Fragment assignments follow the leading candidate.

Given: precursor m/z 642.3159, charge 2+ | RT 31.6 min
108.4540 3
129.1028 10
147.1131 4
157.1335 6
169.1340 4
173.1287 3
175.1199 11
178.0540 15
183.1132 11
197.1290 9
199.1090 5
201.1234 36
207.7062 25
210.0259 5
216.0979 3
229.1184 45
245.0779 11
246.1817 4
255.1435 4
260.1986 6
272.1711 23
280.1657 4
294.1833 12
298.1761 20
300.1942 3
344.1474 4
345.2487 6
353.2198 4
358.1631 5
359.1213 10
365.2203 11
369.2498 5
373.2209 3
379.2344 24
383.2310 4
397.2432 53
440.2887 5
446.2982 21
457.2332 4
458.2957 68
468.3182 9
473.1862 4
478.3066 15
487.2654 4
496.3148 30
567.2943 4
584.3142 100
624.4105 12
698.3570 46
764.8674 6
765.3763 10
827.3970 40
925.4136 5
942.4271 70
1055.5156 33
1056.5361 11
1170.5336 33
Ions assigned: 175.1199 is y1 +R, 272.1711 is y2 +P, 373.2209 is y3 +T, 487.2654 is y4 +N, 584.3142 is y5 +P, 698.3570 is y6 +N, 827.3970 is y7 +E, 942.4271 is y8 +D, 1055.5156 is y9 +I, 1170.5336 is y10 +D, 229.1184 is b2 +ID, 457.2332 is b4 +ID, 255.1435 is y2-17, 567.2943 is y5-17, 925.4136 is y8-17, 201.1234 is a2, 199.1090 is internal-TP, 216.0979 is internal-NT, 245.0779 is internal-DE, 344.1474 is internal-DID, 358.1631 is internal-IDE, 359.1213 is internal-DEN, 473.1862 is internal-DIDE
Top candidate: IDIDENPNTPR
Estimated confidence: confident, 99%
Formula: C53H86N16O21
Matched intensity: 53%
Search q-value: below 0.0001
Organism: Amycolatopsis mediterranei
Neutral mass: 1282.617 Da
Order not fixed by the main ion series: none

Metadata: Species of origin: Amycolatopsis mediterranei S699. Sample details: material: cells. The peptides result from digestion with trypsin. The instrument used was Q Exactive.